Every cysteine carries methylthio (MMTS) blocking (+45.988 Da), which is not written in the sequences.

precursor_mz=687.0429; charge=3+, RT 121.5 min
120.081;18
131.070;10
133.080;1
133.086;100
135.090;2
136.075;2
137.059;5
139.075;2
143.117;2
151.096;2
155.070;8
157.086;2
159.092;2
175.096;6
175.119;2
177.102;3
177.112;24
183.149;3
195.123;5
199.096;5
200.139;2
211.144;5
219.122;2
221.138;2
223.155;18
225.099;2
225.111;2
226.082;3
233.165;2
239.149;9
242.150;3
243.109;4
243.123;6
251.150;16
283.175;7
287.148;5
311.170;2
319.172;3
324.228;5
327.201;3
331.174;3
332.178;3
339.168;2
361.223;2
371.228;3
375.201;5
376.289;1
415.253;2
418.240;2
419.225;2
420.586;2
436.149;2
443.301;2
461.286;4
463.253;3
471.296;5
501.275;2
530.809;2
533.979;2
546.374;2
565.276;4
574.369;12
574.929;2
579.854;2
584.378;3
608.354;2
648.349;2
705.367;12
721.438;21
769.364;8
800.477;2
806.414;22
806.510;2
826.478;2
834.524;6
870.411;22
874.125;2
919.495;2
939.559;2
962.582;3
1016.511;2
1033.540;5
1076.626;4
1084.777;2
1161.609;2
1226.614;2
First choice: HIPLIFLQNITGFM(+15.99)VGSR (confident, 99%)
Modified residues: oxidation on M14 | Formula: C95H151N25O24S | Intensity explained: 41% | From protein: methylcrotonoyl-CoA carboxylase (Mp_7g14650, A0AAF6BZM1) | Measured neutral mass: 2058.107 Da
Fragment assignments: 806.414 y8-CH4SO, 870.411 y8, 721.438 b6, 120.081 Imm-F, 223.155 a2, 251.150 b2, 574.369 b5, 705.367 y7-CH4SO, 769.364 y7, 834.524 b7, 471.296 internal PLIF, 324.228 internal IPL, 1033.540 y10-CH4SO, 1076.626 b9, 461.286 b4, 565.276 y5, 319.172 y3, 962.582 b8, 584.378 internal PLIFL, 501.275 y5-CH4SO, 175.119 y1, 418.240 y4, 419.225 internal ITGF, 361.223 b6^2+, 919.495 y9-CH4SO, 648.349 y6-CH4SO, 546.374 a5

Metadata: Organism(s): Marchantia polymorpha. The peptides come from proteins digested with trypsin. The instrument in this experiment was Orbitrap Exploris 480; ions were fragmented by HCD.